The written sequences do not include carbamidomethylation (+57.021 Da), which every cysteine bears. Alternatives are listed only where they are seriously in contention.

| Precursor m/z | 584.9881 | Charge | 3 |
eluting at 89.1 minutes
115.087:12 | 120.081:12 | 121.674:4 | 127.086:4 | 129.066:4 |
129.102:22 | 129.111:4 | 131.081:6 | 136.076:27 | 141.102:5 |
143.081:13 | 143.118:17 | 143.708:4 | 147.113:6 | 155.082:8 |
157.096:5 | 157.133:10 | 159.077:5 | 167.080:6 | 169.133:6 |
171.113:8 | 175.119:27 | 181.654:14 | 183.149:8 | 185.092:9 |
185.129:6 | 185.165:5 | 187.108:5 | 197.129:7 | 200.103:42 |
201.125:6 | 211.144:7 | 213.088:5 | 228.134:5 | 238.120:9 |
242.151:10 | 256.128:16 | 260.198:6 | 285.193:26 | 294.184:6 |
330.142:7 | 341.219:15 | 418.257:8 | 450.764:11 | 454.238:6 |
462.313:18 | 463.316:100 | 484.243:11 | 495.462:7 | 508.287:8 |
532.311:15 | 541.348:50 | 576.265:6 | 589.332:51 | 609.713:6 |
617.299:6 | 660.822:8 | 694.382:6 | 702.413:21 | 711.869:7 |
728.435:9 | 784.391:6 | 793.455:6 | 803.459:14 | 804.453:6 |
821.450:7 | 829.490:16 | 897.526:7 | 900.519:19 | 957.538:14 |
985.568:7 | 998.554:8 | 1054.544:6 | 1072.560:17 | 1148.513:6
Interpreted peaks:
- y1 +K, 147.113
- y2 +L, 260.198
- y5 +SNA, 532.311
- y6 +G, 589.332
- y7 +I, 702.413
- y8 +T, 803.459
- y9 +P, 900.519
- y9²⁺, 450.764
- y10 +G, 957.538
- y11 +D, 1072.560
- b2 +AA, 143.081
- b3 +G, 200.103
- y1-H2O, 129.102
- y11-H2O, 1054.544
- a2, 115.087
- internal PSA-H2O, 238.120
- internal AGL, 242.151
- internal PSA, 256.128
- internal GSNA, 330.142
- internal PSAID, 484.243
Call: AAGLPSAIDGPTIGSNALK [firm, 99%]
Modifications: none; Monoisotopic mass: 1751.9418 Da; Matched intensity: 35%; Source protein: Conserved protein (Rv3075c, I6YF40); Location: 189-207; Species: Mycobacterium tuberculosis; Observed mass: 1751.942 Da; Order taken from the database: L4-I8, S15-A17

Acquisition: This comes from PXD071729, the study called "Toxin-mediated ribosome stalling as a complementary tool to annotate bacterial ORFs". Sample origin: Mycobacterium tuberculosis H37Rv. The digesting enzyme was trypsin. Spectra from Orbitrap Eclipse.